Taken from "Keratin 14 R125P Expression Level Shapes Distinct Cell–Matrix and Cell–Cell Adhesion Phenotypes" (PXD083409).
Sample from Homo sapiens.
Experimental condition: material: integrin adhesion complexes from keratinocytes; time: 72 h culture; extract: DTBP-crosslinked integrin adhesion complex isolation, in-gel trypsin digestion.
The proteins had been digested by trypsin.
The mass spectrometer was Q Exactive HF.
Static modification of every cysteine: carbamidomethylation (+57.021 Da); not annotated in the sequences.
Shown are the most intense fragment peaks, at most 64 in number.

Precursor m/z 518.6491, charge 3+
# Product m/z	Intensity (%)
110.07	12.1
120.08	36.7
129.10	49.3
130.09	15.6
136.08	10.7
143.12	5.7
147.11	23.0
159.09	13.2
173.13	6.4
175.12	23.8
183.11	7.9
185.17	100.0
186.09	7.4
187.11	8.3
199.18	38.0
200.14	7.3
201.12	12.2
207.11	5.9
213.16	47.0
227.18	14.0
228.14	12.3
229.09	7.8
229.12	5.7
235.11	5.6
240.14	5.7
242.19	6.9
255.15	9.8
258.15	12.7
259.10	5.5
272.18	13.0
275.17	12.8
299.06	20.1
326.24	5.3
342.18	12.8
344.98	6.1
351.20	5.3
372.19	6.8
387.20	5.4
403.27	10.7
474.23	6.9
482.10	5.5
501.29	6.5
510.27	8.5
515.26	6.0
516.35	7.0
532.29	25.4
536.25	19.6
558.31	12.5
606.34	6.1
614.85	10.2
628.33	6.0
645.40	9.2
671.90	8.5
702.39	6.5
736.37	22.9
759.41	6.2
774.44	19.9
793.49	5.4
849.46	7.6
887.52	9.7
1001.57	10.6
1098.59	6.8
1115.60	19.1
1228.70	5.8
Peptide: IVILNNLEELKQK
Assignment confidence: secure
Elemental formula: C70H124N18O21; Calculated monoisotopic mass: 1552.9188 Da; Intensity explained: 58%; Source protein: Pleckstrin homology-like domain family B member 2 (PHLDB2, Q86SQ0); Position in protein: 595-607; Species: Homo sapiens; Observed mass: 1552.925 Da; Order taken from the database: I1-V2
Assigned peaks:
- y1-H2O, 129.10
- y1-NH3, 130.09
- y1, 147.11
- a2, 185.17
- int IL-CO, 199.18
- int LN-CO, 200.14
- b2, 213.16
- int IL, 227.18
- int LN, 228.14
- int NN, 229.09
- int LK, 242.19
- y2-NH3, 258.15
- int EE, 259.10
- y2, 275.17
- b3, 326.24
- int LNN, 342.18
- y3, 403.27
- y8^2+, 501.29
- y4, 516.35
- y9^2+, 558.31
- y10-NH3^2+, 606.34
- y10^2+, 614.85
- y5, 645.40
- y6, 774.44
- y7, 887.52
- y8, 1001.57
- y9-NH3, 1098.59
- y9, 1115.60
- y10, 1228.70